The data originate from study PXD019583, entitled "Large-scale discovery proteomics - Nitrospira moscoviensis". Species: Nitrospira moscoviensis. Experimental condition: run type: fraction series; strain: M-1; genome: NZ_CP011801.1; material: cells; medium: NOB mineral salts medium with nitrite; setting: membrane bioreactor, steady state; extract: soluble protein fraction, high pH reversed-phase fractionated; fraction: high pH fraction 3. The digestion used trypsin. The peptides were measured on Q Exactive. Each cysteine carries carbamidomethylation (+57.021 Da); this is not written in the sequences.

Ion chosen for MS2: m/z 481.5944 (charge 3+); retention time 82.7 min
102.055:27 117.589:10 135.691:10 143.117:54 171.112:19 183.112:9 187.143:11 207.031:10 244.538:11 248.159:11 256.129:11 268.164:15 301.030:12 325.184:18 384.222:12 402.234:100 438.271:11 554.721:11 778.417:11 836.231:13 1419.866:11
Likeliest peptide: GLATILEEVDPGTK
Assignment confidence: possible
Neutral mass: 1441.761 Da
Fragment annotation: 102.055 is immonium E | 143.117 is a2 | 171.112 is b2 | 248.159 is y2 | 256.129 is internal-PGT | 325.184 is b4-H2O | 384.222 is y4-H2O | 402.234 is y4 | 438.271 is b5-H2O